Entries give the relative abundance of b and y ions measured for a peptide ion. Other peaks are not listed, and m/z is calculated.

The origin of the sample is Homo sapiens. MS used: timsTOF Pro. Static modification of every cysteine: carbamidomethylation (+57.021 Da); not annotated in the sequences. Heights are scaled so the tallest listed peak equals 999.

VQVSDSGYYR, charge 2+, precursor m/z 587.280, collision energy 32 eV
558.267 460 <y4>
645.299 467 <y5>
673.315 266 <b7>
760.326 739 <y6>
847.358 597 <y7>
946.427 999 <y8>

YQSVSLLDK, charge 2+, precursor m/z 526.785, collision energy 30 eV
262.140 999 <y2>
375.224 892 <y3>
488.308 576 <y4>
575.340 221 <y5>
674.408 658 <y6>
761.440 696 <y7>
889.499 493 <y8>
906.457 310 <b8>

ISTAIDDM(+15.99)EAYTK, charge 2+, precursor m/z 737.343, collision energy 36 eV
373.208 651 <b4>
482.261 999 <y4>
758.339 687 <y6>
873.366 999 <y7>
988.393 467 <y8>
1101.477 861 <y9>
1172.514 431 <y10>
1273.562 174 <y11>
1360.594 697 <y12>

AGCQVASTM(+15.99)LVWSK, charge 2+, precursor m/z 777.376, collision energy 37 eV
289.096 812 <b3>
420.224 867 <y3>
516.224 417 <b5>
519.293 670 <y4>
967.492 933 <y8>
1038.529 516 <y9>
1134.528 999 <b11>
1265.656 318 <y11>

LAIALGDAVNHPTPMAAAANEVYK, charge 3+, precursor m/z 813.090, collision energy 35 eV
298.213 869 <b3>
369.250 502 <b4>
482.334 788 <b5>
582.790 565 <y11^2>
654.382 434 <b7>
681.840 707 <y13^2>
723.367 335 <y6>
725.419 677 <b8>
750.369 304 <y14^2>
751.395 869 <b15^2>
786.914 620 <b16^2>
807.391 589 <y15^2>
856.925 589 <y16^2>
865.441 652 <y8>
892.443 534 <y17^2>
936.479 416 <y9>
949.957 565 <y18^2>
978.468 509 <y19^2>
1015.012 670 <b21^2>
1035.010 999 <y20^2>
1070.528 844 <y21^2>
1127.070 645 <y22^2>
1164.572 782 <y11>
1265.620 540 <y12>
1362.672 161 <y13>

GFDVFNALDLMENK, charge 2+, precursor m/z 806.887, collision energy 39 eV
320.124 508 <b3>
419.193 386 <b4>
521.239 748 <y4>
566.261 356 <b5>
634.323 567 <y5>
680.304 532 <b6>
749.350 473 <y6>
751.341 251 <b7>
862.434 543 <y7>
864.425 257 <b8>
933.471 999 <y8>
1047.514 356 <y9>
1092.536 333 <b10>
1194.582 415 <y10>
1293.651 479 <y11>
1408.678 444 <y12>

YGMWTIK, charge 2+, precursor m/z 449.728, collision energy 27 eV
260.197 698 <y2>
352.133 999 <b3>
361.245 343 <y3>
547.324 508 <y4>
678.364 585 <y5>
735.386 798 <y6>

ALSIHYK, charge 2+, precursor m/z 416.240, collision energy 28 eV
272.160 309 <b3>
310.176 580 <y2>
447.235 570 <y3>
560.319 361 <y4>
647.351 999 <y5>
760.435 559 <y6>

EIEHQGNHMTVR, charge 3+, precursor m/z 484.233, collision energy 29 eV
322.171 999 <y5^2>
375.235 73 <y3>
473.212 193 <b8^2>
506.276 233 <y4>
540.262 36 <y9^2>
637.294 287 <b5>
643.334 124 <y5>
814.399 196 <y7>
942.457 392 <y8>
945.417 33 <b8>